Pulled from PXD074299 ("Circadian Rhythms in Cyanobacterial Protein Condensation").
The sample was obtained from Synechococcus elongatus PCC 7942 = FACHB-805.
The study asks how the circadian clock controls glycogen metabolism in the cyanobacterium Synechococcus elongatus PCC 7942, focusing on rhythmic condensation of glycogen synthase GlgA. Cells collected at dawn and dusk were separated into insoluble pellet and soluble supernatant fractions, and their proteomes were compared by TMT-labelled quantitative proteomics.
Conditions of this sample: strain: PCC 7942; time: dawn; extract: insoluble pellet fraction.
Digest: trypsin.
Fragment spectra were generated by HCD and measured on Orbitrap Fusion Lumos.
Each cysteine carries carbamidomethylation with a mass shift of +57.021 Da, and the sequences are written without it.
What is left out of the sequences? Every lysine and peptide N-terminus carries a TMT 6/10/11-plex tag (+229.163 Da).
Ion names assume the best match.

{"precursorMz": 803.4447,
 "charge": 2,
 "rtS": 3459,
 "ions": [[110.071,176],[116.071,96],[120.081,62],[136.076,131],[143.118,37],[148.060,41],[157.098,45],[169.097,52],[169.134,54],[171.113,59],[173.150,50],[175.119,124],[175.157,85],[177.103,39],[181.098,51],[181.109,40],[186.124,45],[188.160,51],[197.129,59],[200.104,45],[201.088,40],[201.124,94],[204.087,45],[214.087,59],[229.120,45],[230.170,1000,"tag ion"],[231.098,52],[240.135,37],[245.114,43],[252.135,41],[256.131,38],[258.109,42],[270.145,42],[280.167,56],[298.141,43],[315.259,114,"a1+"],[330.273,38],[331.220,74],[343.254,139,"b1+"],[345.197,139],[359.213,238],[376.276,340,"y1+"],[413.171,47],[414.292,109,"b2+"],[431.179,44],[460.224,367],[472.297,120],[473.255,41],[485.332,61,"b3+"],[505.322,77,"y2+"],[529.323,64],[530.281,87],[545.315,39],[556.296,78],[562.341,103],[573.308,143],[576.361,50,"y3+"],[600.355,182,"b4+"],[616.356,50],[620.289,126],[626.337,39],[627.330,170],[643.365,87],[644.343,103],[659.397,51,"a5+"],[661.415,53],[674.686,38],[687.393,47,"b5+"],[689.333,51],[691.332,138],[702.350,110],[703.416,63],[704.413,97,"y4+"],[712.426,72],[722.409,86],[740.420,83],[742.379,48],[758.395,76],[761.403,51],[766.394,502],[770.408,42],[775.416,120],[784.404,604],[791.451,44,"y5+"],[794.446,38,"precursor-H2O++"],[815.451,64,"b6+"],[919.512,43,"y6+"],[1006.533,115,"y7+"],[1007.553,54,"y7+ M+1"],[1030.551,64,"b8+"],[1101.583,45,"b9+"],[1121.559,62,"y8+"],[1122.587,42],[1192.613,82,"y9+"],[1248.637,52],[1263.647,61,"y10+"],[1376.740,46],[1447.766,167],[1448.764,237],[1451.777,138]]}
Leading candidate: LAADSQSQAEK (0.99)
Chemical formula: C62[13C]8H118N16[15N]2O24 | Calculated monoisotopic mass: 1604.8775 Da | Matched intensity: 29% | Neutral mass: 1604.875 Da | Residues whose order the peaks leave open: none